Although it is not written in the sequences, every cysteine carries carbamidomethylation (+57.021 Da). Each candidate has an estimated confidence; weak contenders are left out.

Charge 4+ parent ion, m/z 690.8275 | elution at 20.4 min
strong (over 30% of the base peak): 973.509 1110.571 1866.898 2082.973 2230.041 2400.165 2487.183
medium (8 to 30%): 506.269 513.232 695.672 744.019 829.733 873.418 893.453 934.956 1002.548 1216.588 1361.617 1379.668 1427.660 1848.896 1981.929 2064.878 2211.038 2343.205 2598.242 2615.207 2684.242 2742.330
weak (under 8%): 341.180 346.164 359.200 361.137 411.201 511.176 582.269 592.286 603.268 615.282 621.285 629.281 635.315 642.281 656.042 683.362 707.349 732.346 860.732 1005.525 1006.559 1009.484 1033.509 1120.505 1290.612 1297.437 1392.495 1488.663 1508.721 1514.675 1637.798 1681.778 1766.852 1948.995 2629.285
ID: GSESGIFTN(deam)TKESSSHHPGIAEFPSR
Confidence: fairly high, 90%
Modified residues: deamidation on N9
Precursor mass error: +0.8 ppm
Intensity explained: 59%
Bonds covered: 12 of 25
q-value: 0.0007
From protein: Fibrinogen alpha chain (FGA, P02671)
Residues: 548-573
Organism: Homo sapiens
Measured neutral mass: 2759.281 Da
Stretches of unproven order: G1-E3, G5-I6, T10-E12, S13-H16, P18-A21, P24-R26
Peak assignments:
359.200: y(3)
361.137: b(4)
506.269: y(4)
513.232: b(6)-H2O
635.315: y(5)
744.019: y(20)³⁺
829.733: y(23)³⁺
973.509: y(9)
1110.571: y(10)
1508.721: y(14)
1848.896: y(17)-H2O
1866.898: y(17)
1981.929: y(18)
2082.973: y(19)
2230.041: y(20)
2400.165: y(22)
2487.183: y(23)
2598.242: y(24)-H2O

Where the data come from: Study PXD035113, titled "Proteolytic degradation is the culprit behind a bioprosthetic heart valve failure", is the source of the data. Organism(s): Homo sapiens. Peptides were generated by digestion with trypsin. The mass spectrometer used for acquisition was maXis.